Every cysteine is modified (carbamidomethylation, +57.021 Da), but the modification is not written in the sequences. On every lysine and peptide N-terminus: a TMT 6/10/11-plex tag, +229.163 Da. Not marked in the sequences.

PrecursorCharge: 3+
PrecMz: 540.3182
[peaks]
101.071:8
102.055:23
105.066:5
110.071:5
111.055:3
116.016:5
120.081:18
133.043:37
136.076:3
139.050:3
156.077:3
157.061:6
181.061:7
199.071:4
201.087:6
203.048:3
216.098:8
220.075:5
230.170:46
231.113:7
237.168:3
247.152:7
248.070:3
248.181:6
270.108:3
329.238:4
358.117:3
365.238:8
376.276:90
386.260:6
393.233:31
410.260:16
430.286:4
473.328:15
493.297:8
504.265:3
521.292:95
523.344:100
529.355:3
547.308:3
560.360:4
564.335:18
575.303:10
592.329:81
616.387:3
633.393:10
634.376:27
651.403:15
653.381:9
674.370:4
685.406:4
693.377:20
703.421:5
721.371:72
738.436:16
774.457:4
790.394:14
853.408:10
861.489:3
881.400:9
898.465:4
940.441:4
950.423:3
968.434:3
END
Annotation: 376.276 [y1 +K], 473.328 [y2 +P], 237.168 [y2^2], 560.360 [y3 +S], 329.238 [b1 +V], 430.286 [b2 +T], 529.355 [b3 +V], 616.387 [b4 +S], 703.421 [b5 +S], 774.457 [b6 +A], 861.489 [b7 +S], 685.406 [b5-H2O], 230.170 [intact tag]
Suggested sequence: VTVSSASPTSPK
Match confidence: 90%
Molecular formula: C65[13C]8H125N15[15N]2O23 | Theoretical neutral mass: 1617.9343 Da | Precursor error: -1.0 ppm | Explained intensity: 19% | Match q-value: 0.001 | Source protein: Immunoglobulin alpha-2 heavy chain (P0DOX2) | Species: Homo sapiens | Neutral mass: 1617.933 Da | Cleavage: one end was not made by the enzyme | Order not fixed by the main ion series: P8-T9

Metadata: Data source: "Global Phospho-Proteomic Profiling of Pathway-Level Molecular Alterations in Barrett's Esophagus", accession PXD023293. The material is from Homo sapiens. Conditions of this sample: material: esophageal biopsy; multiplexed: Barrett's esophagus, paired adjacent normal and non-Barrett's control biopsies. Enzyme: trypsin. Recorded on Q Exactive HF-X. Note that fragments of known charge are reported as if singly charged.